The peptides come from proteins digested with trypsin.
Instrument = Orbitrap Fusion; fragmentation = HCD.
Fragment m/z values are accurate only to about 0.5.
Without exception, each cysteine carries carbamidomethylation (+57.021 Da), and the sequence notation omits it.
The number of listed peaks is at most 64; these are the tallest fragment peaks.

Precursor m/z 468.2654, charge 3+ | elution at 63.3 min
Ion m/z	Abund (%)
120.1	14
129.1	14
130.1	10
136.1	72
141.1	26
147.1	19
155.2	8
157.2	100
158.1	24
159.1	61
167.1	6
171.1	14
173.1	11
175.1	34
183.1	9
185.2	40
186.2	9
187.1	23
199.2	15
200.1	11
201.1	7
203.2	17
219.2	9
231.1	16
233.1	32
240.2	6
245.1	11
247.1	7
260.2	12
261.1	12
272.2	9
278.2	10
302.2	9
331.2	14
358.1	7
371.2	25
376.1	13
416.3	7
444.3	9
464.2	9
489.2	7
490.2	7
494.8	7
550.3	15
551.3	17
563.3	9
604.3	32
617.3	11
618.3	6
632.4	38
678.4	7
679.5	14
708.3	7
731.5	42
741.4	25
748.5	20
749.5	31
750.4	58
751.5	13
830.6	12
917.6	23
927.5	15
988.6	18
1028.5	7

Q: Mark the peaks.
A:
a2: 157.2
b2-H2O: 167.1
y1: 175.1
b2: 185.2
y5: 632.4
y6: 731.5
y7: 830.6
y8: 917.6
y9: 988.6

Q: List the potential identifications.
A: LATEASVVSELKR
Probability: 99%

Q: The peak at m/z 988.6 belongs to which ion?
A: The ion at m/z 988.6 is y9, corresponding to the last 9 residues (ASVVSELKR), charge 1+.